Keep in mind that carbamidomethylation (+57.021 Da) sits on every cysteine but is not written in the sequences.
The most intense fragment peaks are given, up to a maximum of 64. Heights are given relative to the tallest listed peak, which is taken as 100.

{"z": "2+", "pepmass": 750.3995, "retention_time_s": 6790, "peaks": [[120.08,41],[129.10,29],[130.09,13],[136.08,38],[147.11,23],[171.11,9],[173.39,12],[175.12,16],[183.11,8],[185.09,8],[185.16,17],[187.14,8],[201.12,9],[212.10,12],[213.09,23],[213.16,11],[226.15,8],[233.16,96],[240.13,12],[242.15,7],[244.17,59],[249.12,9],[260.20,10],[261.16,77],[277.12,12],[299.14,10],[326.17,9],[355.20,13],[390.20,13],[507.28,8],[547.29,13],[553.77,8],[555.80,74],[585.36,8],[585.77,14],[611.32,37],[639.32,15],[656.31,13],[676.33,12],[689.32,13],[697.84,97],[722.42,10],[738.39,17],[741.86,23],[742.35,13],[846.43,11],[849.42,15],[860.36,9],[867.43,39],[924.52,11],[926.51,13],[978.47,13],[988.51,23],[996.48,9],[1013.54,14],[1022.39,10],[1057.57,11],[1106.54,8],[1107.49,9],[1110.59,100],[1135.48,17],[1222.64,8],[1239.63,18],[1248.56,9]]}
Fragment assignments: imm F (120.08), y1-H2O (129.10), y1-NH3 (130.09), y1 (147.11), PS internal (185.09), LV-CO internal (185.16), LV internal (213.16), y2-H2O (226.15), a2 (233.16), y2 (244.17), FE-CO internal (249.12), b2 (261.16), FE internal (277.12), VEP internal (326.17), y3-H2O (355.20), b3 (390.20), y9++ (507.28), y10-NH3++ (547.29), y10++ (555.80), y5 (585.36), y11-H2O++ (611.32), PSGFHL internal (639.32), y6 (722.42), y8 (926.51), y9 (1013.54), y10 (1110.59), y11 (1239.63)
Best candidate: IFEPSGFHLVEPK
Estimated probability: 99%
Modifications: none; Elemental formula: C72H106N16O19; Calculated monoisotopic mass: 1498.7820 Da; Intensity explained: 56%; Order taken from the database: I1-F2, G6-F7, L9-E11

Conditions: Conditions of this sample: organism: human gut microbiota; material: fecal microbes (stool). Proteins were cut into peptides with trypsin. For these measurements the instrument was Orbitrap Fusion and fragmentation was done by HCD.